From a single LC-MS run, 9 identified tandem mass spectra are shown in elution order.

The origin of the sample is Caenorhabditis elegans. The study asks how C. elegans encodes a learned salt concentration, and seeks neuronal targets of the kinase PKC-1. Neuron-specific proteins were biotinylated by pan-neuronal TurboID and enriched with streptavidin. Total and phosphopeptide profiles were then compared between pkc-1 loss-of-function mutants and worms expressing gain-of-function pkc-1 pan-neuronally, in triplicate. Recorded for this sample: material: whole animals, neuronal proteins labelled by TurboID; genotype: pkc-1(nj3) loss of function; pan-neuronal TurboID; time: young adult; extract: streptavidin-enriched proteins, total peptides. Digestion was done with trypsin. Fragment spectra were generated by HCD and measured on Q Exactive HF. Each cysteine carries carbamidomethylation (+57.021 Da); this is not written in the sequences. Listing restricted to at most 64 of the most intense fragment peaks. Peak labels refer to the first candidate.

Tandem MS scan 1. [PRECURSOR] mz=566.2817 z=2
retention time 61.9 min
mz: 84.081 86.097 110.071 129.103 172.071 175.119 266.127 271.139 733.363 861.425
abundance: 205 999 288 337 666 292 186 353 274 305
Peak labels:
| m/z | ion |
|---|---|
| 175.119 | y1+ +R |
| 733.363 | y6+ |
| 861.425 | y7+ +Q |
| 172.071 | b2+ +NG |
| 271.139 | b3+ +V |
Top candidate: NGVQTTPCVR - good
Chemical formula: C45H78N16O16S
Error: -1.2 ppm
Share of listed intensity explained: 48%
Bonds covered: 4 of 9

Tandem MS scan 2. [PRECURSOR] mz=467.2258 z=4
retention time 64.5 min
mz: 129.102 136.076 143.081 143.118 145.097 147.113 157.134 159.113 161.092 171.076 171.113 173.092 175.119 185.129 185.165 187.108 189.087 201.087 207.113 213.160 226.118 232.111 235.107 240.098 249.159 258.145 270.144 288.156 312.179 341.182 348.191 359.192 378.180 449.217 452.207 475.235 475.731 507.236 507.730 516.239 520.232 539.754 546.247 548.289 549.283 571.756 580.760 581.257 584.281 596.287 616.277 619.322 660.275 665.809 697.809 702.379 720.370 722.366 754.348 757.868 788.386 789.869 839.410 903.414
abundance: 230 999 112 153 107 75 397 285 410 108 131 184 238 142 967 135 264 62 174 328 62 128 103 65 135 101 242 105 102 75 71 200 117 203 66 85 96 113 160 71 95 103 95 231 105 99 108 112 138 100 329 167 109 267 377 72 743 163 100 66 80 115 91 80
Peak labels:
| m/z | ion |
|---|---|
| 175.119 | y1+ +R |
| 312.179 | y2+ +H |
| 546.247 | y4+ +SM(ox) |
| 788.386 | y6+ +KN |
| 903.414 | y7+ +D |
| 452.207 | y7++ |
| 516.239 | y8++ +Q |
| 580.760 | y9++ +E |
| 616.277 | y10++ +A |
| 697.809 | y11++ +Y |
| 754.348 | y12++ +I |
| 789.869 | y13++ +A |
| 839.410 | y14++ +V |
| 189.087 | b2+ +TS |
| 288.156 | b3+ +V |
| 359.192 | b4+ +A |
| 596.287 | y5-CH4SO+ |
| 507.236 | y8-H2O++ |
| 507.730 | y8-NH3++ |
| 571.756 | y9-H2O++ |
| 584.281 | y10-CH4SO++ |
| 665.809 | y11-CH4SO++ |
| 757.868 | y13-CH4SO++ |
| 171.076 | b2-H2O+ |
| 270.144 | b3-H2O+ |
| 341.182 | b4-H2O+ |
| 161.092 | a2+ |
| 143.118 | internal-VA-CO |
| 157.134 | internal-AI-CO |
| 159.113 | internal-SV-CO |
| 171.113 | internal-VA |
| 173.092 | internal-AE-CO |
| 185.129 | internal-AI |
| 187.108 | internal-SV |
| 201.087 | internal-AE |
| 207.113 | internal-YA-CO |
| 235.107 | internal-YA |
| 258.145 | internal-SVA |
| 348.191 | internal-AIY |
| 136.076 | imm Y |
| 581.257 | y9++ iso1 |
Top candidate: TSVAIYAEQDKNSM(ox)HR - firm
Chemical formula: C77H124N24O28S
Error: +0.2 ppm
Share of listed intensity explained: 62%
Bonds covered: 12 of 15
Another precursor seems to contribute: LVTAVACAK (2+), giving y1+ 147.113, b2+ 213.160, y3+ 378.180, y4+ 449.217, y5+ 548.289, y6+ 619.322, y7+ 720.370

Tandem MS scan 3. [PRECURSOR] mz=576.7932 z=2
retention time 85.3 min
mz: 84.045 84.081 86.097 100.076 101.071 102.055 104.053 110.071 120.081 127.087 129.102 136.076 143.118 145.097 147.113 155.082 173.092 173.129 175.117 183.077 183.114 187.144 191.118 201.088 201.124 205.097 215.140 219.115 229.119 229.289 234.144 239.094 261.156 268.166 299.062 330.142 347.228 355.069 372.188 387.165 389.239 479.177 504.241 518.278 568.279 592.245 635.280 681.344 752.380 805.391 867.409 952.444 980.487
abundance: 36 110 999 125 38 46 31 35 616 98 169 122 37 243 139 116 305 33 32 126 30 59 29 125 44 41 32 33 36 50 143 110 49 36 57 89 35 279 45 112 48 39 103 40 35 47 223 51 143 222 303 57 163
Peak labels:
| m/z | ion |
|---|---|
| 147.113 | y1+ +K |
| 389.239 | y3+ +LE |
| 518.278 | y4+ +E |
| 681.344 | y5+ +Y |
| 752.380 | y6+ +A |
| 867.409 | y7+ +D |
| 980.487 | y8+ +L |
| 173.092 | b2+ +AT |
| 129.102 | y1-H2O+ |
| 155.082 | b2-H2O+ |
| 268.166 | b3-H2O+ |
| 145.097 | a2+ |
| 568.279 | prec-NH3++ |
| 187.144 | internal-TL-CO |
| 201.124 | internal-LD-CO |
| 215.140 | internal-TL |
| 229.119 | internal-LD |
| 479.177 | internal-DAYE |
| 84.045 | imm E-H2O |
| 84.081 | imm K-NH3 |
| 86.097 | imm L/I |
| 102.055 | imm E |
| 136.076 | imm Y |
Top candidate: ATLDAYELEK - firm
Chemical formula: C51H81N11O19
Error: +0.7 ppm
Share of listed intensity explained: 52%
Bonds covered: 7 of 9

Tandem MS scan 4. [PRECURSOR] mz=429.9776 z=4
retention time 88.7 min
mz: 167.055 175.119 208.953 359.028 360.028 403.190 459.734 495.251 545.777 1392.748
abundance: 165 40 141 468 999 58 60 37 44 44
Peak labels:
| m/z | ion |
|---|---|
| 175.119 | y1+ +R |
| 403.190 | y6++ |
| 459.734 | y7++ +L |
| 495.251 | y8++ +A |
| 545.777 | y9++ +T |
Top candidate: IRDLETALDEETRR - good
Chemical formula: C70H121N23O27
Error: +0.6 ppm
Share of listed intensity explained: 12%
Bonds covered: 5 of 13

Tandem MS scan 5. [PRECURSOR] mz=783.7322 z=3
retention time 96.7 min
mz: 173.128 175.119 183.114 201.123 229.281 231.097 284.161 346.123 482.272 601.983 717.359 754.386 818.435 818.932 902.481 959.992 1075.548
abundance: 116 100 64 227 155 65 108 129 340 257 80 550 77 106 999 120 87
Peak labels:
| m/z | ion |
|---|---|
| 175.119 | y1+ +R |
| 482.272 | y8++ |
| 754.386 | y13++ |
| 818.435 | y14++ +K |
| 902.481 | y16++ +PA |
| 959.992 | y17++ +D |
| 201.123 | b2+ +VT |
| 717.359 | y12-NH3++ |
| 183.114 | b2-H2O+ |
| 284.161 | b3-H2O+ |
| 173.128 | a2+ |
| 231.097 | internal-TE |
| 346.123 | internal-TED |
| 818.932 | y14++ iso1 |
Top candidate: VTTEDPAKGFQPDSGRIEVFR - good
Chemical formula: C103H161N29O34
Error: -0.6 ppm
Share of listed intensity explained: 86%
Bonds covered: 7 of 20

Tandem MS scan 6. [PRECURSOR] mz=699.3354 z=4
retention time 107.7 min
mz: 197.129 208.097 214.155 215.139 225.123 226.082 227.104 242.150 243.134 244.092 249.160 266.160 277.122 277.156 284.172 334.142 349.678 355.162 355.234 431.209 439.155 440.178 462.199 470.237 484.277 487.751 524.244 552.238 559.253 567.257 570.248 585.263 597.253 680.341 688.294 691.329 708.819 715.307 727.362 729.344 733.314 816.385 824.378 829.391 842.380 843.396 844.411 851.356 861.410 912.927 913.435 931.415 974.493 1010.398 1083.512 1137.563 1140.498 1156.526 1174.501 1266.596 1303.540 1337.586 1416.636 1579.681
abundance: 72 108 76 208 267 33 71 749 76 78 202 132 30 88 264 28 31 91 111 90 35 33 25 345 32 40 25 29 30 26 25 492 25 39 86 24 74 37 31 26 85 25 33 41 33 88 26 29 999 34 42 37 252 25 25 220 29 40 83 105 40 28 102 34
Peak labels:
| m/z | ion |
|---|---|
| 284.172 | y2+ +HK |
| 470.237 | y4+ +GE |
| 585.263 | y5+ +D |
| 349.678 | y6++ +I |
| 861.410 | y7+ +Y |
| 431.209 | y7++ |
| 974.493 | y8+ +I |
| 487.751 | y8++ |
| 1137.563 | y9+ +Y |
| 1266.596 | y10+ +E |
| 912.927 | y15++ |
| 242.150 | b2+ +LQ |
| 355.234 | b3+ +L |
| 484.277 | b4+ +E |
| 727.362 | b6+ +NE |
| 691.329 | b12++ |
| 829.391 | b14++ +FE |
| 266.160 | y2-H2O+ |
| 567.257 | y5-H2O+ |
| 680.341 | y6-H2O+ |
| 843.396 | y7-H2O+ |
| 225.123 | b2-NH3+ |
| 824.378 | b7-H2O+ |
| 214.155 | a2+ |
| 215.139 | internal-LE-CO |
| 226.082 | internal-EN-H2O |
| 227.104 | internal-PE |
| 243.134 | internal-LE |
| 244.092 | internal-EN |
| 249.160 | internal-YI-CO |
| 277.156 | internal-YI |
| 334.142 | internal-GFE |
| 355.162 | internal-PEQ |
| 439.155 | internal-DGEH |
| 462.199 | internal-EQGF |
| 559.253 | internal-PEQGF |
| 688.294 | internal-PEQGFE |
| 913.435 | y15++ iso1 |
Top candidate: LQLENEDKPEQGFEYIYIDGEHK - firm
Chemical formula: C125H184N30O43
Error: -0.3 ppm
Share of listed intensity explained: 83%
Bonds covered: 14 of 22

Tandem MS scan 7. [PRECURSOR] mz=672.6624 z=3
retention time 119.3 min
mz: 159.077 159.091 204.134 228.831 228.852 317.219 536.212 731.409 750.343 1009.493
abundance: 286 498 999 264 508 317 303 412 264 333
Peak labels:
| m/z | ion |
|---|---|
| 204.134 | y2+ +GK |
| 317.219 | y3+ +I |
| 731.409 | y6+ +WEV |
| 1009.493 | y8+ +DY |
| 159.077 | b2+ +SA |
| 536.212 | internal-PDGHE |
| 159.091 | imm W |
Top candidate: SAPDGHELTVDYWEVIGK - good
Chemical formula: C91H134N22O30
Error: +0.9 ppm
Share of listed intensity explained: 75%
Bonds covered: 5 of 17

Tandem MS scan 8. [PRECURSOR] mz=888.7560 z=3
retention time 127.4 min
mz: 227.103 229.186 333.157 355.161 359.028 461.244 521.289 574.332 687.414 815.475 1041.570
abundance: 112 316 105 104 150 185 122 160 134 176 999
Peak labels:
| m/z | ion |
|---|---|
| 461.244 | y4+ |
| 574.332 | y5+ +L |
| 687.414 | y6+ +L |
| 815.475 | y7+ +Q |
| 1041.570 | y9+ +PE |
| 521.289 | y9++ |
| 333.157 | b3+ +FAN |
| 227.103 | internal-EP |
| 355.161 | internal-PEQ |
Top candidate: FANFAEIENEAGNSEPEQLLNTAR - good
Chemical formula: C114H174N32O42
Error: -0.1 ppm
Share of listed intensity explained: 82%
Bonds covered: 6 of 23

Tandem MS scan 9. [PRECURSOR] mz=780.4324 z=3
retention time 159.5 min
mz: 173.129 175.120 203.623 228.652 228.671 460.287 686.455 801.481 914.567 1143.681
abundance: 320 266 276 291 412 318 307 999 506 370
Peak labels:
| m/z | ion |
|---|---|
| 175.120 | y1+ +R |
| 460.287 | y4+ +TAI |
| 686.455 | y6+ +IL |
| 801.481 | y7+ +D |
| 914.567 | y8+ +L |
| 1143.681 | y10+ +TQ |
| 173.129 | a2+ |
Top candidate: SLESVNPLENLTQLDILTAIR - good
Chemical formula: C102H175N27O35
Error: +0.4 ppm
Share of listed intensity explained: 76%
Bonds covered: 6 of 20